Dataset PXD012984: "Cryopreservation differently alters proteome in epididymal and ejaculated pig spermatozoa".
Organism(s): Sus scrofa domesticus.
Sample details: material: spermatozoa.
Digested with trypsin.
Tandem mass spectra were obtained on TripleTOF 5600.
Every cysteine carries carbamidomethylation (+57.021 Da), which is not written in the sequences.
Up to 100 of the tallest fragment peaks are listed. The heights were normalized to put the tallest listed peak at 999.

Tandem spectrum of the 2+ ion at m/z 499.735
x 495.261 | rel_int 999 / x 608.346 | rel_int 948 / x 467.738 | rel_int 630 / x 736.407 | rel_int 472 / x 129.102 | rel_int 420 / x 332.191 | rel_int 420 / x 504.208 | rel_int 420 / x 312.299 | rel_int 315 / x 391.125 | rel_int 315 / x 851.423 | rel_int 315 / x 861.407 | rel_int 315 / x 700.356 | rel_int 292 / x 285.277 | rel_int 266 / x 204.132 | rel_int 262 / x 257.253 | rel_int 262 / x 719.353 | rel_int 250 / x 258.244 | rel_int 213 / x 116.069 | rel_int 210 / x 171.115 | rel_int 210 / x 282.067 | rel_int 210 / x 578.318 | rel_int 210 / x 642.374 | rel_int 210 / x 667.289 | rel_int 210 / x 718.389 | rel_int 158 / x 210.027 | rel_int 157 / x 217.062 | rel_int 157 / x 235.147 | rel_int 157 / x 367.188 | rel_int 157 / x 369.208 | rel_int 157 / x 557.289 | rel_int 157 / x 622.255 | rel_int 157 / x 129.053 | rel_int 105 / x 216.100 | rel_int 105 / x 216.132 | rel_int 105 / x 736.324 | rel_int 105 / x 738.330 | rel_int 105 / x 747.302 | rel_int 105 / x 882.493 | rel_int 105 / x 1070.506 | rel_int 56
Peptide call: M[Oxidation]DQLYQGK (prob. 0.99)
Modifications: oxidation on M1; Theoretical neutral mass: 997.4539 Da; Explained intensity: 46%; Bond coverage: 6 of 7; Neutral mass: 997.455 Da
Assigned peaks: 129.102 y1-H2O, 204.132 y2, 332.191 y3, 391.125 b3, 495.261 y4, 504.208 b4, 608.346 y5, 667.289 b5, 736.407 y6, 851.423 y7